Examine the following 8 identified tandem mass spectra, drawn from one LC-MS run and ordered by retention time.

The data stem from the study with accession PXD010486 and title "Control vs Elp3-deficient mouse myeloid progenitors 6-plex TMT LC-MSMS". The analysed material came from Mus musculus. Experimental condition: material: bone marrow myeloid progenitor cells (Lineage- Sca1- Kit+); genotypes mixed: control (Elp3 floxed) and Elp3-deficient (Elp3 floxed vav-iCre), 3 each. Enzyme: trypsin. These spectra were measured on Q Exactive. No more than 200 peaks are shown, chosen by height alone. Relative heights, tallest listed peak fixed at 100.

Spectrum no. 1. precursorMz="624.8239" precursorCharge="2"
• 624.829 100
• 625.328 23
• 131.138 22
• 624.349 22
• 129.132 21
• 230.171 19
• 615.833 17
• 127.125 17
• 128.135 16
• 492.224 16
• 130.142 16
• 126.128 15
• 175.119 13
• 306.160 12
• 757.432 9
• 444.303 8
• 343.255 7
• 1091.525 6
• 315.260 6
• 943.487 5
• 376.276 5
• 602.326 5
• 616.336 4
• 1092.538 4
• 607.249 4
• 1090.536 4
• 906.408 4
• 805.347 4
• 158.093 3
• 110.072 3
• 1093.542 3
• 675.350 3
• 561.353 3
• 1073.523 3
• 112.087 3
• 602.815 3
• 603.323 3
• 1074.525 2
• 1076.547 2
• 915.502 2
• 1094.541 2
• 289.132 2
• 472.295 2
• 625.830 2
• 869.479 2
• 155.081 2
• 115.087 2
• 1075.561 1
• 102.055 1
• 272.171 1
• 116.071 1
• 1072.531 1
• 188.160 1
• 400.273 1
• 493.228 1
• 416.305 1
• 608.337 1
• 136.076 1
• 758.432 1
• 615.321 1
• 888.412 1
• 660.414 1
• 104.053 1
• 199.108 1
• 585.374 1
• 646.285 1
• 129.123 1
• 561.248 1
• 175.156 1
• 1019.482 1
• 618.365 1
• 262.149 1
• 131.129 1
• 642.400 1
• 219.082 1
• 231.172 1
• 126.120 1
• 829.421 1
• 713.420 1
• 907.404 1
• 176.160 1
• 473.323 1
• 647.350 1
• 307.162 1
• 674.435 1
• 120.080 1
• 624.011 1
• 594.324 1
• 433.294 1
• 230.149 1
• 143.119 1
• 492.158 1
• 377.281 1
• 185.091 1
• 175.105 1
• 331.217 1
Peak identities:
* 102.055 = imm. E
* 104.053 = imm. M
* 112.087 = imm. R-NH3
* 126.120 = reporter
* 126.128 = reporter
* 127.125 = reporter
* 128.135 = reporter
* 129.132 = reporter
* 130.142 = reporter
* 131.138 = reporter
* 158.093 = y1-NH3
* 175.119 = y1
* 199.108 = int(TP)
* 230.171 = cleaved tag
* 231.172 = cleaved tag iso1
* 289.132 = y2-NH3
* 306.160 = y2
* 307.162 = y2 iso1
* 315.260 = a1
* 343.255 = b1
* 416.305 = a2
* 444.303 = b2
* 492.224 = y4
* 493.228 = y4 iso1
* 607.249 = y5
* 624.829 = precursor 2+
* 625.328 = precursor 2+ iso1
* 625.830 = precursor 2+ iso2
* 642.400 = b4
* 757.432 = b5
* 758.432 = b5 iso1
* 805.347 = y7
* 906.408 = y8
* 907.404 = y8 iso1
* 915.502 = a7
* 943.487 = b7
Rank 1: [TMT6plex]-LTPTN[Deamidated]GEMR (0.95)
Mods: a TMT 6/10/11-plex tag on the N-terminus and deamidation on N5

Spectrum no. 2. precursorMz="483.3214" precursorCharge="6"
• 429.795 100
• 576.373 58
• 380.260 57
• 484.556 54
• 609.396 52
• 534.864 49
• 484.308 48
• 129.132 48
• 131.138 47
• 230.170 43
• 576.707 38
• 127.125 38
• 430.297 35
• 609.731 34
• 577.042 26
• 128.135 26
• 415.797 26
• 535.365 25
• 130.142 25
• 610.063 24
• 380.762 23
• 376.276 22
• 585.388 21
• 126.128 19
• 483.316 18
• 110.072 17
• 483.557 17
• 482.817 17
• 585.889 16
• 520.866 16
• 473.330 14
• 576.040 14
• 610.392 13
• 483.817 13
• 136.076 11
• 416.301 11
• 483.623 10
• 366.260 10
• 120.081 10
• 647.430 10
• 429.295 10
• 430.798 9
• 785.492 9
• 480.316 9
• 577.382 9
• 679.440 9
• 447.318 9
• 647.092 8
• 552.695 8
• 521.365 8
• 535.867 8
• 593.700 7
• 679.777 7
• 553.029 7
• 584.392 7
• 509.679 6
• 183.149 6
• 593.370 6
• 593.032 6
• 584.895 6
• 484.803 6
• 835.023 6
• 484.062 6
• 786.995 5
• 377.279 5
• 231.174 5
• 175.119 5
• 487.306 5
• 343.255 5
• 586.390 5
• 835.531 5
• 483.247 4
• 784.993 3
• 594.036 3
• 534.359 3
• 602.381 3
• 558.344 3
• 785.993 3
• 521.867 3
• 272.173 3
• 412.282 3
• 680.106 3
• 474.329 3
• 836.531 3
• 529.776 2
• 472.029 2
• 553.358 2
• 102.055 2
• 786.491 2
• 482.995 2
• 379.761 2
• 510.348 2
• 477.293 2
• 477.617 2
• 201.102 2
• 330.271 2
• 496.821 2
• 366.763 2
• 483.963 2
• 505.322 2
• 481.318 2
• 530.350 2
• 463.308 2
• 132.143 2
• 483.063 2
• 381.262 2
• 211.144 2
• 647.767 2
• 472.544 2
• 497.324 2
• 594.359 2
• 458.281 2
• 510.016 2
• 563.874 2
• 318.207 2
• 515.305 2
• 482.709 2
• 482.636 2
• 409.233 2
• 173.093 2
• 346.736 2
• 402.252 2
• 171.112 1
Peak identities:
* 102.055 = imm. E
* 126.128 = reporter
* 127.125 = reporter
* 128.135 = reporter
* 129.132 = reporter
* 130.142 = reporter
* 131.138 = reporter
* 132.143 = reporter iso1
* 171.112 = int(VA)
* 183.149 = int(PL-CO)
* 211.144 = int(PL)
* 230.170 = cleaved tag
* 231.174 = cleaved tag iso1
* 376.276 = y1
* 377.279 = y1 iso1
* 380.260 = b3 2+
* 380.762 = b3 2+ iso1
* 381.262 = b3 2+ iso2
* 402.252 = b2
* 429.795 = b4 2+
* 430.297 = b4 2+ iso1
* 430.798 = b4 2+ iso2
* 473.330 = y2
* 474.329 = y2 iso1
* 480.316 = y4 2+
* 487.306 = int(EK[TMT6plex])
* 509.679 = y7 3+
* 510.016 = y7 3+ iso1
* 510.348 = y7 3+ iso2
* 534.864 = b6 2+
* 535.365 = b6 2+ iso1
* 535.867 = b6 2+ iso2
* 552.695 = y8 3+
* 553.029 = y8 3+ iso1
* 553.358 = y8 3+ iso2
* 558.344 = int(AEK[TMT6plex])
* 576.373 = y9 3+
* 576.707 = y9 3+ iso1
* 577.042 = y9 3+ iso2
* 584.392 = b7 2+
* 584.895 = b7 2+ iso1
* 585.388 = y6 2+
* 585.889 = y6 2+ iso1
* 586.390 = y6 2+ iso2
* 609.396 = y10 3+
* 609.731 = y10 3+ iso1
* 610.063 = y10 3+ iso2
* 610.392 = y10 3+ iso3
* 647.092 = y11 3+
* 647.430 = y11 3+ iso1
* 647.767 = y11 3+ iso2
* 679.440 = y12 3+
* 679.777 = y12 3+ iso1
* 680.106 = y12 3+ iso2
Rank 1: [TMT6plex]-ATK[TMT6plex]VPLVAEK[TMT6plex]PLK[TMT6plex]EPK[TMT6plex] picked at isotope +1 (0.99)
Mods: a TMT 6/10/11-plex tag on the N-terminus, a TMT 6/10/11-plex tag on K3, a TMT 6/10/11-plex tag on K10, a TMT 6/10/11-plex tag on K13 and a TMT 6/10/11-plex tag on K16

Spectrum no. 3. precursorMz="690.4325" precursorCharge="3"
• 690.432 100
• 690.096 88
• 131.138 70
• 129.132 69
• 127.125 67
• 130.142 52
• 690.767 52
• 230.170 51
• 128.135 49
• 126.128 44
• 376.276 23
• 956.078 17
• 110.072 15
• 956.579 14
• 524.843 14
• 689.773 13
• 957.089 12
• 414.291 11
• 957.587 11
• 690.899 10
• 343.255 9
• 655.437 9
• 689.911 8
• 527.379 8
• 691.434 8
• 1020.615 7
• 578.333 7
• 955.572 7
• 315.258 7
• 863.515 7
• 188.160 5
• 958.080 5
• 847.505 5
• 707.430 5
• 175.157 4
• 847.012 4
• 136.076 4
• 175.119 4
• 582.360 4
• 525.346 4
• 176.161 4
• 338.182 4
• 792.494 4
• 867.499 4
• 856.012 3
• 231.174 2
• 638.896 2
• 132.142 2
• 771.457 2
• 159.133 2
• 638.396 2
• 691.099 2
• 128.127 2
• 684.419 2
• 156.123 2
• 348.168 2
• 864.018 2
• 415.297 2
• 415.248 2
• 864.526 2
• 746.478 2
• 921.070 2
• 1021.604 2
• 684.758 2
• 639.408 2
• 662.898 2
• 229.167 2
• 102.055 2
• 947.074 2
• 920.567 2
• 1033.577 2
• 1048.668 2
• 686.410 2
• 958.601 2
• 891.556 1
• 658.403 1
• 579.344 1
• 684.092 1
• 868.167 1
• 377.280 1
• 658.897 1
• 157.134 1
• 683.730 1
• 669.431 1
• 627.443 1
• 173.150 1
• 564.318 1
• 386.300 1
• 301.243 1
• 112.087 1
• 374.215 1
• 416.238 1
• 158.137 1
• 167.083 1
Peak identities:
* 110.072 = imm. H
* 126.128 = reporter
* 127.125 = reporter
* 128.127 = reporter
* 128.135 = reporter
* 129.132 = reporter
* 130.142 = reporter
* 131.138 = reporter
* 132.142 = reporter iso1
* 230.170 = cleaved tag
* 231.174 = cleaved tag iso1
* 315.258 = a1
* 343.255 = b1
* 376.276 = y1
* 377.280 = y1 iso1
* 386.300 = a2
* 414.291 = b2
* 415.297 = b2 iso1
* 524.843 = y5 2+
* 525.346 = y5 2+ iso1
* 527.379 = b3
* 578.333 = y3
* 582.360 = y6 2+
* 627.443 = a4
* 638.396 = b4-NH3
* 638.896 = y7 2+
* 655.437 = b4
* 684.092 = precursor-H2O 3+
* 690.096 = precursor 3+
* 690.432 = precursor 3+ iso1
* 690.767 = precursor 3+ iso2
* 691.099 = precursor 3+ iso3
* 707.430 = y8 2+
* 771.457 = y9 2+
* 792.494 = b5
* 847.012 = b11 2+
* 863.515 = y11 2+
* 864.018 = y11 2+ iso1
* 864.526 = y11 2+ iso2
* 1020.615 = b7
* 1048.668 = y5
Rank 1: [TMT6plex]-IAIQHLDK[TMT6plex]ISDK[TMT6plex] picked at isotope +1 (0.99)
Mods: a TMT 6/10/11-plex tag on the N-terminus, a TMT 6/10/11-plex tag on K8 and a TMT 6/10/11-plex tag on K12

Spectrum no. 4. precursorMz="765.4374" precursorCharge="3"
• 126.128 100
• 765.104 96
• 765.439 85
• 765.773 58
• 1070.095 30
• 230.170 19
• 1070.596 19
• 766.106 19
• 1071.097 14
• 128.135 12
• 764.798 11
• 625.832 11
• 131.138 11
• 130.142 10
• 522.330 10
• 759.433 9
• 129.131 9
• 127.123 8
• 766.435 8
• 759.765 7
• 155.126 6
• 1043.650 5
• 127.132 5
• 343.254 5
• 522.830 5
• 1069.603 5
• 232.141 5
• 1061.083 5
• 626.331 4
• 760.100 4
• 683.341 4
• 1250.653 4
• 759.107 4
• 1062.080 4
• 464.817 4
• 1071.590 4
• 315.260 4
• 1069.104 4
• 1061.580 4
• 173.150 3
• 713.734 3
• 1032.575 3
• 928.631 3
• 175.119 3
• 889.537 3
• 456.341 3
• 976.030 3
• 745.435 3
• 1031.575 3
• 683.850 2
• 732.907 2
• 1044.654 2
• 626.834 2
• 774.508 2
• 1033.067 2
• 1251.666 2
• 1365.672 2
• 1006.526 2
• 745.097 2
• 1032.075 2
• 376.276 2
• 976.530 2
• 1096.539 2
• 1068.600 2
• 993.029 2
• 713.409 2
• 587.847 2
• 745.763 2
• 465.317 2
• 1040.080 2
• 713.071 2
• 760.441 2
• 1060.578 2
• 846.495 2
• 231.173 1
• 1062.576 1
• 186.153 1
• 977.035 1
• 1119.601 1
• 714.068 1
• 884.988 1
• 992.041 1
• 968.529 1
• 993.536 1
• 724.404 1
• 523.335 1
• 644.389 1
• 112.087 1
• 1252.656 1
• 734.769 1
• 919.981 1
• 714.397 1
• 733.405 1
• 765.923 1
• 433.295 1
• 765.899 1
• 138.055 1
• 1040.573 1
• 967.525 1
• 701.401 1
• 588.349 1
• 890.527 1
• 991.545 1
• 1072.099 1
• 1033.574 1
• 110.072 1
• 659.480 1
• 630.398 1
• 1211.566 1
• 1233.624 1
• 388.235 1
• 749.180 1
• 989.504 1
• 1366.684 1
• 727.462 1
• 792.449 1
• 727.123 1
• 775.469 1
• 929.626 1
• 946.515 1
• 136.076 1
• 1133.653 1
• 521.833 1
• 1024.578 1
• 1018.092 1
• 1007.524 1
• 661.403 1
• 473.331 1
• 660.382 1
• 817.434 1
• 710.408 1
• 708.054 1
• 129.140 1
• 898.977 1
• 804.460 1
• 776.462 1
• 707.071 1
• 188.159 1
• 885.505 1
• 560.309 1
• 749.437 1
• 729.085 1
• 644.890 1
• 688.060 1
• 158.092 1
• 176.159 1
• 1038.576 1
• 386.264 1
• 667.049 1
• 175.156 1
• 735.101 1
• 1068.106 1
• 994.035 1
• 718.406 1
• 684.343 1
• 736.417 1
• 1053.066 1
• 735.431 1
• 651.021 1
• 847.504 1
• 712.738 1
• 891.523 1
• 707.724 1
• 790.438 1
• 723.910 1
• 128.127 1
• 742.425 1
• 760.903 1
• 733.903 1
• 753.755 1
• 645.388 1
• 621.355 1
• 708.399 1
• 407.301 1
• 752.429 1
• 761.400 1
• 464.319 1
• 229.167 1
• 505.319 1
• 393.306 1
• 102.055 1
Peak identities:
* 102.055 = imm. E
* 112.087 = imm. R-NH3
* 126.128 = reporter
* 127.123 = reporter
* 127.132 = reporter
* 128.127 = reporter
* 128.135 = reporter
* 129.131 = reporter
* 129.140 = reporter
* 130.142 = reporter
* 131.138 = reporter
* 158.092 = y1-NH3
* 175.119 = y1
* 230.170 = cleaved tag
* 231.173 = cleaved tag iso1
* 232.141 = y2
* 315.260 = a1
* 343.254 = b1
* 388.235 = y5 2+
* 407.301 = b3 2+
* 456.341 = b2
* 464.817 = b4 2+
* 465.317 = b4 2+ iso1
* 522.330 = b5 2+
* 522.830 = b5 2+ iso1
* 523.335 = b5 2+ iso2
* 560.309 = y8 2+
* 587.847 = b6 2+
* 588.349 = b6 2+ iso1
* 625.832 = y9 2+
* 626.331 = y9 2+ iso1
* 626.834 = y9 2+ iso2
* 644.389 = b7 2+
* 644.890 = b7 2+ iso1
* 645.388 = b7 2+ iso2
* 651.021 = y13 3+
* 683.341 = y10 2+
* 701.401 = y4-NH3
* 724.404 = b8 2+
* 759.107 = precursor-H2O 3+
* 759.433 = precursor-NH3 3+
* 759.765 = precursor-NH3 3+ iso1
* 760.100 = precursor-NH3 3+ iso2
* 760.441 = precursor-NH3 3+ iso3
* 765.104 = precursor 3+
* 765.439 = precursor 3+ iso1
* 765.773 = precursor 3+ iso2
* 766.106 = precursor 3+ iso3
* 775.469 = y5
* 846.495 = y6
* 847.504 = y6 iso1
* 928.631 = b4
* 967.525 = y13-NH3 2+
* 976.030 = y13 2+
* 976.530 = y13 2+ iso1
* 977.035 = y13 2+ iso2
* 989.504 = y7-NH3
* 1006.526 = y7
* 1007.524 = y7 iso1
* 1031.575 = b12 2+
* 1032.075 = b12 2+ iso1
* 1032.575 = b12 2+ iso2
* 1043.650 = b5
* 1044.654 = b5 iso1
* 1119.601 = y8
* 1233.624 = y9-NH3
* 1250.653 = y9
* 1251.666 = y9 iso1
* 1365.672 = y10
* 1366.684 = y10 iso1
Rank 1: [TMT6plex]-IIK[TMT6plex]DDMLC[Carbamidomethyl]AGK[TMT6plex]EGR picked at isotope +1 (0.99)
Mods: a TMT 6/10/11-plex tag on the N-terminus, a TMT 6/10/11-plex tag on K3, carbamidomethylation on C8 and a TMT 6/10/11-plex tag on K11

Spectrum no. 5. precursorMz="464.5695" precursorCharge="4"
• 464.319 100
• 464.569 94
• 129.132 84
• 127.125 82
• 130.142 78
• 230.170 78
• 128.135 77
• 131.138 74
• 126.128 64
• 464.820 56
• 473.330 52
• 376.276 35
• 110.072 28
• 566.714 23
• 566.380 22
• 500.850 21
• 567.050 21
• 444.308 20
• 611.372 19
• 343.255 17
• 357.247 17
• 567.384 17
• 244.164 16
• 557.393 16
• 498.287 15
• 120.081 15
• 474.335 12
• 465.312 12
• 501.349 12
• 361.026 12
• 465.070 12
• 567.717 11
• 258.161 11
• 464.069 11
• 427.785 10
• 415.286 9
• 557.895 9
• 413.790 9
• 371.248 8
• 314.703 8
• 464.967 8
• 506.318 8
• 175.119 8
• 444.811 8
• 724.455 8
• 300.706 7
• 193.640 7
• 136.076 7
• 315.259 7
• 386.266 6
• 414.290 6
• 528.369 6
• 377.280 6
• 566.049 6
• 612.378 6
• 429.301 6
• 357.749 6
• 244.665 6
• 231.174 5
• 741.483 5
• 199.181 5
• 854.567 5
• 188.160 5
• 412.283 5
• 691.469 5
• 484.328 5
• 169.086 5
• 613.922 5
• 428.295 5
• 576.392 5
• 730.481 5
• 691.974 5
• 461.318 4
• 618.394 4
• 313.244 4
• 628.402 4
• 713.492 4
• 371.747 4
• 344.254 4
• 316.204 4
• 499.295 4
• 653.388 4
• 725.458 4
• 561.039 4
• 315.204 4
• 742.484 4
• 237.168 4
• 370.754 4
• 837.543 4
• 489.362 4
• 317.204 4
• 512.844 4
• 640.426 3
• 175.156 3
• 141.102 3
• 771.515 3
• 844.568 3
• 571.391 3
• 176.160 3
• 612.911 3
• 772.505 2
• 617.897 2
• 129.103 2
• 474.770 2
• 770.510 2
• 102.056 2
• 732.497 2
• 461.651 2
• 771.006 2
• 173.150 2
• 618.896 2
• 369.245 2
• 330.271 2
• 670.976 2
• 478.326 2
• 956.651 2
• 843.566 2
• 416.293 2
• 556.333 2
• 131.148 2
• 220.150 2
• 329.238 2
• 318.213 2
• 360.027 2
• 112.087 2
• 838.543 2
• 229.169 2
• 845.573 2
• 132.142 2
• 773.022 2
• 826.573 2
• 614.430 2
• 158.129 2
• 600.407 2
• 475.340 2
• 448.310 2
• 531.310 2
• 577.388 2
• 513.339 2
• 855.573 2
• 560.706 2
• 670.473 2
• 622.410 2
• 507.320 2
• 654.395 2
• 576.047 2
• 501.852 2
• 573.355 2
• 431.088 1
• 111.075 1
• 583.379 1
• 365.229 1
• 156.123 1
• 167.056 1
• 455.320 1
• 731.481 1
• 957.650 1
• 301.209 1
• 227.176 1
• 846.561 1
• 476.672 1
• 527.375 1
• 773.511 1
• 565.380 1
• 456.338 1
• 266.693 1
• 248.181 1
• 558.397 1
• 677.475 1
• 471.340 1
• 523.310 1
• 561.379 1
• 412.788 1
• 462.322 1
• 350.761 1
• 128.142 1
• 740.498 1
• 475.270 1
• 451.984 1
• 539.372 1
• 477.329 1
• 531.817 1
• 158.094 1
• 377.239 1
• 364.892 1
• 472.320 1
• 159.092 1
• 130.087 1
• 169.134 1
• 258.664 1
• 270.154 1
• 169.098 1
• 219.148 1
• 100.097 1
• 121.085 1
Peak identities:
* 102.056 = imm. E
* 112.087 = imm. R-NH3
* 126.128 = reporter
* 127.125 = reporter
* 128.135 = reporter
* 128.142 = reporter
* 129.132 = reporter
* 130.142 = reporter
* 131.138 = reporter
* 131.148 = reporter
* 132.142 = reporter iso1
* 193.640 = b1 2+
* 230.170 = cleaved tag
* 231.174 = cleaved tag iso1
* 237.168 = y2 2+
* 258.161 = b2 2+
* 258.664 = b2 2+ iso1
* 314.703 = b3 2+
* 315.204 = b3 2+ iso1
* 371.248 = b4 2+
* 371.747 = b4 2+ iso1
* 376.276 = y1
* 377.280 = y1 iso1
* 427.785 = b5 2+
* 444.308 = y4 2+
* 444.811 = y4 2+ iso1
* 455.320 = y2-H2O
* 461.318 = b8 3+
* 461.651 = b8 3+ iso1
* 464.319 = precursor 4+
* 464.569 = precursor 4+ iso1
* 464.820 = precursor 4+ iso2
* 465.070 = precursor 4+ iso3
* 473.330 = y2
* 474.335 = y2 iso1
* 475.340 = y2 iso2
* 484.328 = b6 2+
* 498.287 = b2-NH3
* 499.295 = b2-NH3 iso1
* 500.850 = y5 2+
* 501.349 = y5 2+ iso1
* 501.852 = y5 2+ iso2
* 512.844 = b7 2+
* 528.369 = int(LGK[TMT6plex])
* 557.393 = y6 2+
* 557.895 = y6 2+ iso1
* 558.397 = y6 2+ iso2
* 600.407 = a3
* 611.372 = b3-NH3
* 612.378 = b3-NH3 iso1
* 628.402 = b3
* 670.473 = y8 2+
* 670.976 = y8 2+ iso1
* 691.469 = b8 2+
* 691.974 = b8 2+ iso1
* 713.492 = a4
* 724.455 = b4-NH3
* 725.458 = b4-NH3 iso1
* 741.483 = b4
* 742.484 = b4 iso1
* 826.573 = a5
* 837.543 = b5-NH3
* 838.543 = b5-NH3 iso1
* 854.567 = b5
* 855.573 = b5 iso1
Rank 1: [TMT6plex]-RELILLGK[TMT6plex]PK[TMT6plex] picked at isotope +1 (0.99)
Mods: a TMT 6/10/11-plex tag on the N-terminus, a TMT 6/10/11-plex tag on K8 and a TMT 6/10/11-plex tag on K10

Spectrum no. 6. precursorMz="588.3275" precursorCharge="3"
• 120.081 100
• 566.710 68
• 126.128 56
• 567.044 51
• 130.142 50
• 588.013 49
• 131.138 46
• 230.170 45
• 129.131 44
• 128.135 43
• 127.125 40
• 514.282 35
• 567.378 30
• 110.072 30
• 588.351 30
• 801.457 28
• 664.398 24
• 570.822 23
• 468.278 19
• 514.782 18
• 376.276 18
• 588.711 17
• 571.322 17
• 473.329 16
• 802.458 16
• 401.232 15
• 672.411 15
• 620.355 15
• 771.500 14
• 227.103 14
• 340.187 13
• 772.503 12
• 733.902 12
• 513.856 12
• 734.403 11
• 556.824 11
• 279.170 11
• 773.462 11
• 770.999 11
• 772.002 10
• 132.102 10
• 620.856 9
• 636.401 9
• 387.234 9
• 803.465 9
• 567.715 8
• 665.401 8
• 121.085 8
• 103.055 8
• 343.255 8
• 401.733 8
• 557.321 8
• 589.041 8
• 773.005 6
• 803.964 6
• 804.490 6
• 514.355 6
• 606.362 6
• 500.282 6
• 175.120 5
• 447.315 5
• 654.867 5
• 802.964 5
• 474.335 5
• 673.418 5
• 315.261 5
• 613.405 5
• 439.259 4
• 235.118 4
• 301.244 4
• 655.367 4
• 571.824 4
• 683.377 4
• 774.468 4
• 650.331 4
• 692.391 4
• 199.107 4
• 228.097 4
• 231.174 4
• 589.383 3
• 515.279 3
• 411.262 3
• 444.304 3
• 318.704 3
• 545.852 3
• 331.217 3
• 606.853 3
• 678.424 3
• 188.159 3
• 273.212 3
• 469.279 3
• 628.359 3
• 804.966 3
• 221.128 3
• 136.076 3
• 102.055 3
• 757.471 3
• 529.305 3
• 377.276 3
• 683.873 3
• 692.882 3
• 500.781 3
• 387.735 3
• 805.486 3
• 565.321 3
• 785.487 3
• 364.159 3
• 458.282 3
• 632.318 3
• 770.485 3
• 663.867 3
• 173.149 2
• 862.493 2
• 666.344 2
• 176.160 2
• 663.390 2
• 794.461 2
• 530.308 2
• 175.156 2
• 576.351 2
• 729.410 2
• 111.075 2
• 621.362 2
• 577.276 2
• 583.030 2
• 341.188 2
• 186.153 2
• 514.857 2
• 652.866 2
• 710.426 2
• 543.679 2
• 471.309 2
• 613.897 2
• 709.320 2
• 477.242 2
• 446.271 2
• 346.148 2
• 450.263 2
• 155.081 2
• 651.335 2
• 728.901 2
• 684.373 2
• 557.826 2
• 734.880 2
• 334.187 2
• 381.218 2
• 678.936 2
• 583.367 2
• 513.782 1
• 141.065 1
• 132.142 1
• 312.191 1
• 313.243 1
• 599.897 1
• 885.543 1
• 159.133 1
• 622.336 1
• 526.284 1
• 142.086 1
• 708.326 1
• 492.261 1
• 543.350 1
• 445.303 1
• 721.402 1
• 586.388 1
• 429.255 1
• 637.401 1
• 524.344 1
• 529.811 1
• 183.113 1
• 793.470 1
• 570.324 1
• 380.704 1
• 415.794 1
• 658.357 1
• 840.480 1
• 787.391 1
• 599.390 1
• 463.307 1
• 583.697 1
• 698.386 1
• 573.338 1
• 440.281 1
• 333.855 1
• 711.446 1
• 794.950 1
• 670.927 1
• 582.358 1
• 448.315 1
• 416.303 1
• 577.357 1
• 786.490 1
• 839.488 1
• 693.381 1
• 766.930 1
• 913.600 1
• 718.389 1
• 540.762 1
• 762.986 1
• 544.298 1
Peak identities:
* 102.055 = imm. E
* 110.072 = imm. H
* 111.075 = imm. H iso1
* 120.081 = imm. F
* 121.085 = imm. F iso1
* 126.128 = reporter
* 127.125 = reporter
* 128.135 = reporter
* 129.131 = reporter
* 130.142 = reporter
* 131.138 = reporter
* 132.102 = y1
* 132.142 = reporter iso1
* 199.107 = int(PE-CO)
* 227.103 = int(PE)
* 230.170 = cleaved tag
* 231.174 = cleaved tag iso1
* 235.118 = int(HP)
* 279.170 = y2
* 331.217 = b1
* 334.187 = int(HPV)
* 340.187 = int(PEL)
* 341.188 = int(PEL) iso1
* 346.148 = int(HPE-H2O)
* 364.159 = int(HPE)
* 401.232 = b5 2+
* 401.733 = b5 2+ iso1
* 439.259 = int(PELV)
* 440.281 = a2
* 450.263 = b2-H2O
* 468.278 = b2
* 469.279 = b2 iso1
* 514.282 = b7 2+
* 514.782 = b7 2+ iso1
* 515.279 = b7 2+ iso2
* 526.284 = int(PELVS)
* 570.822 = b8 2+
* 571.322 = b8 2+ iso1
* 571.824 = b8 2+ iso2
* 620.355 = b9 2+
* 620.856 = b9 2+ iso1
* 621.362 = b9 2+ iso2
* 636.401 = a4
* 637.401 = a4 iso1
* 654.867 = b10-H2O 2+
* 655.367 = b10-H2O 2+ iso1
* 663.867 = b10 2+
* 664.398 = b4
* 665.401 = b4 iso1
* 683.377 = b11-H2O 2+
* 683.873 = b11-H2O 2+ iso1
* 684.373 = b11-H2O 2+ iso2
* 692.391 = b11 2+
* 733.902 = b12-H2O 2+
* 734.403 = b12-H2O 2+ iso1
* 773.462 = a5
* 774.468 = a5 iso1
* 801.457 = b5
* 802.458 = b5 iso1
* 803.465 = b5 iso2
Rank 1: [TMT6plex]-THPVHPELVSGTFL (0.99)
Mods: a TMT 6/10/11-plex tag on the N-terminus; Specificity: one end was not made by the enzyme

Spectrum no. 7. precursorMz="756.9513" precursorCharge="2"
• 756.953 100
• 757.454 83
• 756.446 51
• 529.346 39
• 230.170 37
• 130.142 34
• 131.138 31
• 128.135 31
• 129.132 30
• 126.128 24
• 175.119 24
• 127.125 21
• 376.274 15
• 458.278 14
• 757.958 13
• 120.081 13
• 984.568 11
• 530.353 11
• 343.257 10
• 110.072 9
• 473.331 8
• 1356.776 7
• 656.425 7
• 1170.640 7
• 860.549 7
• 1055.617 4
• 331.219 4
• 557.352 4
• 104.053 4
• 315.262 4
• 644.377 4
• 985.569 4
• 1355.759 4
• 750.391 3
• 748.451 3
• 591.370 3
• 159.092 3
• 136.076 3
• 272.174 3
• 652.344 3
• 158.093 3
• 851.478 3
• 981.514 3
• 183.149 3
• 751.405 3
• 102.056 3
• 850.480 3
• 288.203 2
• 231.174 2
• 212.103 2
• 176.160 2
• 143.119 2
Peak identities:
* 126.128 = reporter
* 127.125 = reporter
* 128.135 = reporter
* 129.132 = reporter
* 130.142 = reporter
* 131.138 = reporter
* 158.093 = y1-NH3
* 175.119 = y1
* 230.170 = cleaved tag
* 231.174 = cleaved tag iso1
* 288.203 = y2
* 315.262 = a1
* 343.257 = b1
* 458.278 = b2
* 529.346 = y5
* 530.353 = y5 iso1
* 557.352 = b3
* 644.377 = y6
* 656.425 = b4
* 748.451 = precursor-NH3 2+
* 756.953 = precursor 2+
* 757.454 = precursor 2+ iso1
* 757.958 = precursor 2+ iso2
* 984.568 = b7
* 985.569 = b7 iso1
* 1055.617 = y10
* 1170.640 = y11
Rank 1: [TMT6plex]-IDVVVNN[Deamidated]AGILR (0.99)
Mods: a TMT 6/10/11-plex tag on the N-terminus and deamidation on N7

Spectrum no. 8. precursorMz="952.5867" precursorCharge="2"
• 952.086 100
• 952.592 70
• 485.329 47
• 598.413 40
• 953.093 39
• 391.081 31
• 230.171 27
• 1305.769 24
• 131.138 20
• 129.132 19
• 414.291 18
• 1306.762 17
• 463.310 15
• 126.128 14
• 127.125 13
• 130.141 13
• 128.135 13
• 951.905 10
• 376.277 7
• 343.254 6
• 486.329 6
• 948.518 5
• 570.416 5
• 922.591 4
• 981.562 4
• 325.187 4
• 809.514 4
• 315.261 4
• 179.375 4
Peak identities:
* 126.128 = reporter
* 127.125 = reporter
* 128.135 = reporter
* 129.132 = reporter
* 130.141 = reporter
* 131.138 = reporter
* 230.171 = cleaved tag
* 315.261 = a1
* 325.187 = int(LPN)
* 343.254 = b1
* 376.277 = y1
* 414.291 = b2
* 463.310 = y2
* 485.329 = b3
* 486.329 = b3 iso1
* 570.416 = a4
* 598.413 = b4
* 809.514 = b6
* 922.591 = b7
* 952.086 = precursor 2+
* 952.592 = precursor 2+ iso1
* 953.093 = precursor 2+ iso2
* 1305.769 = y9
* 1306.762 = y9 iso1
Rank 1: [TMT6plex]-LAALPNIYELISK[TMT6plex] picked at isotope +1 (0.99)
Mods: a TMT 6/10/11-plex tag on the N-terminus and a TMT 6/10/11-plex tag on K13